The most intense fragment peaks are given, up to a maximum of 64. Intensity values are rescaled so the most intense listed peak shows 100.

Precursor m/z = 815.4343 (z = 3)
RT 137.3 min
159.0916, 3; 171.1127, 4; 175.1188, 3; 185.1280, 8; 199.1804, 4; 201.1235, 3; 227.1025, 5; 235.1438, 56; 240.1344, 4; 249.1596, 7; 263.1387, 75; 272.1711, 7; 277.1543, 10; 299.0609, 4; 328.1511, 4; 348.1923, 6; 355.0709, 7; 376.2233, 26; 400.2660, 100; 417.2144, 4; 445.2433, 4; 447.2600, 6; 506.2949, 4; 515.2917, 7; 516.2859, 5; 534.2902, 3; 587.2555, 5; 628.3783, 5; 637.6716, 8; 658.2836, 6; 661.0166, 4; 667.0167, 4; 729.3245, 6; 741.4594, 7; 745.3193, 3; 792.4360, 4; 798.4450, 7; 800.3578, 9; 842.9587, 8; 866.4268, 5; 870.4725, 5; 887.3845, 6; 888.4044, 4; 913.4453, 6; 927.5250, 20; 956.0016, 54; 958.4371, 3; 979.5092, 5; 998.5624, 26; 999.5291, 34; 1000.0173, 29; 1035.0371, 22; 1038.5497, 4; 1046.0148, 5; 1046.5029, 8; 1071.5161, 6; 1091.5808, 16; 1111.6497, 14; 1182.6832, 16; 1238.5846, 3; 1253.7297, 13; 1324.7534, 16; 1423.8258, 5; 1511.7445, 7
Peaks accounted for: 171.1127 VA internal | 185.1280 LA internal | 227.1025 PE internal | 235.1438 a2 | 249.1596 YL-CO internal | 263.1387 b2 | 277.1543 YL internal | 328.1511 PET internal | 348.1923 YLA internal | 376.2233 b3 | 400.2660 y3 | 447.2600 b4 | 506.2949 a5 | 515.2917 y4 | 516.2859 b5-H2O | 534.2902 b5 | 628.3783 y5 | 658.2836 PETC(cam)VA internal | 741.4594 y6 | 792.4360 y15 2+ | 842.9587 y16 2+ | 927.5250 y8 | 956.0016 y18 2+ | 998.5624 y9 | 999.5291 y19 2+ | 1035.0371 y20 2+ | 1091.5808 y21 2+ | 1111.6497 y10 | 1182.6832 y11 | 1253.7297 y12 | 1324.7534 y13 | 1423.8258 y14
Best match: VYLASPETC(cam)VAAAIAGEIIDPRK, 0.99
Modifications: carbamidomethylation on C9
Elemental formula: C108H178N28O34S
Theoretical neutral mass: 2443.2781 Da
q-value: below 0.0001
Source protein: Aconitate hydratase A (aco, O67656)
Protein positions: 393-415
Protein's organism: Aquifex aeolicus

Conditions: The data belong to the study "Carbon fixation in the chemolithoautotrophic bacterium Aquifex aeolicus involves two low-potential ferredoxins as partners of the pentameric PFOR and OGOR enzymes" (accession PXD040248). This one is from Aquifex aeolicus. Recorded for this sample: strain: VF5; material: cells; medium: SME mineral medium with H2/CO2 and thiosulfate; time: late exponential phase; extract: soluble fraction. Protease: trypsin. Peptides were fragmented with HCD and the spectra were recorded on Q Exactive.